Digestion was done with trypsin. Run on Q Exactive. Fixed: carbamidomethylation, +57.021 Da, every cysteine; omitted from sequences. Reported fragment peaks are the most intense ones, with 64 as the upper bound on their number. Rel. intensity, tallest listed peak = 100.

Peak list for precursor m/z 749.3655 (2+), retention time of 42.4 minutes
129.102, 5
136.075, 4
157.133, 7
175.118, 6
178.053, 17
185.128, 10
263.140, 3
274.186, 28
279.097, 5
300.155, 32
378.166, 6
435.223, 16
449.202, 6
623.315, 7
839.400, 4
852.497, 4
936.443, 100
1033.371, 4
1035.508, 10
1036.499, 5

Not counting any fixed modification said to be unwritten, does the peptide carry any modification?
No, there is none to report.

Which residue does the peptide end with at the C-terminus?
R = arginine.

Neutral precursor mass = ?
Multiplying (m/z − 1.00728) by 2 gives a neutral mass of 1496.716 Da.

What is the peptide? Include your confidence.
ALDYVPTDAYDVR (prob. 0.99)

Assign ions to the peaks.
y1 175.118; y2 274.186; y5 623.315; y8 936.443; y9 1035.508; b2 185.128; b3 300.155; a2 157.133; int YV 263.140; int DY 279.097; int DYV 378.166; int AYDV 449.202; imm Y 136.075

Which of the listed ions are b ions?
b2 and b3.

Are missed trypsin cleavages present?
Missed cleavages: none.

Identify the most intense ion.
The peak at m/z 936.443 is y8: the last 8 residues (PTDAYDVR), charge 1+.

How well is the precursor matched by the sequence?
m/z calculated: 749.3646. Resulting error: +1.1 ppm.